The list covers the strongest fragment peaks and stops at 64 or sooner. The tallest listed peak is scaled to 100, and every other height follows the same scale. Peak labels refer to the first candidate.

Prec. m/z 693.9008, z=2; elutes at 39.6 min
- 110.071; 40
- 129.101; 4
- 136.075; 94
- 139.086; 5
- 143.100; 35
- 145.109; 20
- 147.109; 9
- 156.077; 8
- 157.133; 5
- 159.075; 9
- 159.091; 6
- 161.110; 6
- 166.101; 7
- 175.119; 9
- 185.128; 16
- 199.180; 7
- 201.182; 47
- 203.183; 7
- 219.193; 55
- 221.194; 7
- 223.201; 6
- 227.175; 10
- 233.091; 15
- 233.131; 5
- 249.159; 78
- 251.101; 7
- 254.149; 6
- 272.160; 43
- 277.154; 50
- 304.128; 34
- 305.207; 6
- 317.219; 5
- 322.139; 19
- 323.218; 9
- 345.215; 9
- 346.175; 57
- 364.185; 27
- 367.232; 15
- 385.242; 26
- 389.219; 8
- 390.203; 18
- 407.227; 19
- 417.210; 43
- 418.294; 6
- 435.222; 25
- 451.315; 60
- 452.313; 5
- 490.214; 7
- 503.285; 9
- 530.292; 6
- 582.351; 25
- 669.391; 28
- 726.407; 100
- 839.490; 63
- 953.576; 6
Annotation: 451.315 [y1 +K[iTRAQ8plex]]; 582.351 [y2 +M]; 669.391 [y3 +S]; 726.407 [y4 +G]; 839.490 [y5 +L]; 277.154 [b2 +LY]; 364.185 [b3 +S]; 435.222 [b4 +A]; 346.175 [b3-H2O]; 417.210 [b4-H2O]; 530.292 [b5-H2O]; 249.159 [a2]; 407.227 [a4]; 157.133 [int. AI-CO]; 159.075 [int. SA]; 185.128 [int. AI]; 199.180 [int. IL-CO]; 227.175 [int. IL]; 233.091 [int. YS-H2O]; 251.101 [int. YS]; 254.149 [int. SAI-H2O]; 272.160 [int. SAI]; 304.128 [int. YSA-H2O]; 322.139 [int. YSA]; 385.242 [int. SAIL]; 136.075 [Y immonium]
Rank 1: LYSAILGSMK[iTRAQ8plex], confident, 99%
Chemical formula: C56[13C]7H107N14[15N]O17S | Theoretical neutral mass: 1385.7895 Da | Precursor mass error: -1.8 ppm | Matched intensity: 70% | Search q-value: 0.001 | Protein: C3/C5 convertase (B, A0A3Q9U3K0) | Residues: 320-329 | Order taken from the database: L1-Y2

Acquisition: Sample species: Ctenopharyngodon idella. The proteins underwent trypsin digestion. The mass spectrometer was Q Exactive.